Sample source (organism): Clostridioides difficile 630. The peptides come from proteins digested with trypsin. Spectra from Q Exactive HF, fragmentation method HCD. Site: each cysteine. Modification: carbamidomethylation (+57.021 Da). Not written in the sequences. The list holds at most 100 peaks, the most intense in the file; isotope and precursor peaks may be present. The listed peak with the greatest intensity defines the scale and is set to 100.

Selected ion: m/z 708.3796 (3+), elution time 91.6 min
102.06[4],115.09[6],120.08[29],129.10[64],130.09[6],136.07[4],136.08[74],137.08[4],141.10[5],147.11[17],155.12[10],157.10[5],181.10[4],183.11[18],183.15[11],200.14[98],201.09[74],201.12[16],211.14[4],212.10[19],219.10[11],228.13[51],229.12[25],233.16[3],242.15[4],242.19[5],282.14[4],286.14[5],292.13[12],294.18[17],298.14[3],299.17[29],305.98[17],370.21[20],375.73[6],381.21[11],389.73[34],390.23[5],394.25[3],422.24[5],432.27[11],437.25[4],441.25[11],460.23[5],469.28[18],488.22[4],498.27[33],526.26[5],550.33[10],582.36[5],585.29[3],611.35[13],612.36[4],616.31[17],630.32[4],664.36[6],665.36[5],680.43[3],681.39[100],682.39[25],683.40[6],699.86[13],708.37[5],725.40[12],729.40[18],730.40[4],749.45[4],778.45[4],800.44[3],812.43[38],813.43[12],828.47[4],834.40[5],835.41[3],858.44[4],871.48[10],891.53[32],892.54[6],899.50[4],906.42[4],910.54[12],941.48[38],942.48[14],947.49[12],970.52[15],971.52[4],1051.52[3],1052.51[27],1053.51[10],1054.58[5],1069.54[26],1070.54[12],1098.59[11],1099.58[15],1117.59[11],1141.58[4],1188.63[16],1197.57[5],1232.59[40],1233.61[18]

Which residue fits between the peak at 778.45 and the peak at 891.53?
A difference of 113.08 is observed; it matches leucine or isoleucine (L/I), residue mass 113.08.

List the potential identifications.
LDLKPNPLYQESNLGFFK
Conf.: 99%
Other candidates: none close

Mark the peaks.
mz,ion
147.11,y1
294.18,y2
441.25,y3
498.27,y4
611.35,y5
725.40,y6
812.43,y7
941.48,y8
1069.54,y9
1232.59,y10
229.12,b2
681.39,b6
778.45,b7
389.73,b7^2
891.53,b8
129.10,y1-H2O
130.09,y1-NH3
1051.52,y9-H2O
1052.51,y9-NH3
526.26,y9-H2O^2
664.36,b6-NH3
381.21,b7-NH3^2
201.12,a2
183.15,int. PL-CO
200.14,int. NL-CO
211.14,int. PL
212.10,int. PN
228.13,int. NL
242.19,int. LK
292.13,int. YQ
422.24,int. PNPL
437.25,int. KPNP
102.06,imm(E)
120.08,imm(F)
136.08,imm(Y)
137.08,imm(Y) 13C
390.23,b7^2 13C
612.36,y5 13C
682.39,b6 13C
683.40,b6 13C2
813.43,y7 13C
892.54,b8 13C
942.48,y8 13C
1053.51,y9-NH3 13C
1070.54,y9 13C
1233.61,y10 13C

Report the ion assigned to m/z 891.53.
Ion: b8. m/z: 891.53. Corresponds to the first 8 residues (LDLKPNPL), charge 1+.

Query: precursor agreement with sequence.
The m/z should be 708.3772 in theory, so the error is +3.3 ppm.

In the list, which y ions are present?
y1, y2, y3, y4, y5, y6, y7, y8, y9 and y10.